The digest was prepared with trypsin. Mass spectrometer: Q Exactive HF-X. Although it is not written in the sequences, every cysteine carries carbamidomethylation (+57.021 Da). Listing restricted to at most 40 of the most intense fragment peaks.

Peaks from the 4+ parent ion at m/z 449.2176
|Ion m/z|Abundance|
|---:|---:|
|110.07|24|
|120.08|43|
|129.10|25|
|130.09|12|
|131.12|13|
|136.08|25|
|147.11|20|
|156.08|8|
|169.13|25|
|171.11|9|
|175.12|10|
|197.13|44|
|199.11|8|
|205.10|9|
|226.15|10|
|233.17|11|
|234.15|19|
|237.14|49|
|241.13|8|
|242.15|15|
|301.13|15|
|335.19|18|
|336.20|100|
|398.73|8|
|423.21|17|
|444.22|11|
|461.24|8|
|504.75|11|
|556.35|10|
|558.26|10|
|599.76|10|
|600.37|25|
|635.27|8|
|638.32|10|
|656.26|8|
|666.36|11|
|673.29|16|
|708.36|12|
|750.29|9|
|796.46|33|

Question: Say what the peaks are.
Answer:
147.11	y1
234.15	y2
335.19	y3
708.36	y6
423.21	y7++
504.75	y8++
444.22	b4
558.26	b5
673.29	b6
129.10	y1-H2O
130.09	y1-NH3
241.13	b2-NH3
656.26	b6-NH3
599.76	b10-NH3++
110.07	imm H
136.08	imm Y

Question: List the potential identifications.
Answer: TREGNDLYHEMITSK (prob. 99%)

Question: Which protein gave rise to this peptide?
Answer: ATP synthase subunit beta (DPMN_063231, A0A9D4HJY7, Dreissena polymorpha), residues 235 to 249 (other genes whose proteins hold it: 1).